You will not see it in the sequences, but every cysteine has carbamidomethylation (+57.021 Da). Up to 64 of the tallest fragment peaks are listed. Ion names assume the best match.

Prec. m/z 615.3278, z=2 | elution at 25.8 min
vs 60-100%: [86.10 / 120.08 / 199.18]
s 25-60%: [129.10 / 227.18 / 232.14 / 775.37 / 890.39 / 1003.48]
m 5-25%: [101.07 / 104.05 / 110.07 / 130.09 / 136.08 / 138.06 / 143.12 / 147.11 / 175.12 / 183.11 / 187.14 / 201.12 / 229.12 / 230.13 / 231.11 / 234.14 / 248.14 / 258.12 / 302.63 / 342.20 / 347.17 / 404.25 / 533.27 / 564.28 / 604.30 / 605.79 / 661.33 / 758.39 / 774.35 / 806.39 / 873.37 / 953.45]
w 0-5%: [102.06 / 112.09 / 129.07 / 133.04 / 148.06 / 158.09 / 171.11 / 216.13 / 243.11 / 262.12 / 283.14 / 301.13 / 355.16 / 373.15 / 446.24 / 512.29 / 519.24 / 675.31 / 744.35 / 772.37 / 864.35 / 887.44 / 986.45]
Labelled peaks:
  86.10 L/I immonium
  101.07 internal GA-CO
  112.09 R-NH3 immonium
  129.07 internal GA
  158.09 y1-NH3+
  175.12 y1+
  199.18 a2+
  201.12 internal LD-CO
  227.18 b2+
  229.12 internal LD
  232.14 y2+
  243.11 internal NGA
  342.20 internal LLD
  347.17 y3+
  446.24 y4+
  533.27 y5+
  604.30 y6+
  661.33 y7+
  775.37 y8+
  873.37 y9-NH3+
  890.39 y9+
  986.45 y10-NH3+
  1003.48 y10+
Putative IDs:
1. LLLDNGASVDGR	0.99
Modified residues: none; Theoretical neutral mass: 1228.6412 Da; Share of listed intensity explained: 53%; Cleavages seen: 10 of 11; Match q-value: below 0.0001; From protein: Ankyrin (A0A068Y9K1); Protein's organism: Echinococcus multilocularis; Measured neutral mass: 1228.641 Da; Residues whose order the peaks leave open: none

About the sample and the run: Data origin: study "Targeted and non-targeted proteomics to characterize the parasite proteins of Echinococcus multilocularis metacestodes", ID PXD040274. The sample was taken from Echinococcus multilocularis. Recorded for this sample: material: metacestode vesicle tissue; method: nanoLC C18, Q Exactive, data-dependent label-free. The protein sample was treated with trypsin for digestion. The data were collected using HCD fragmentation.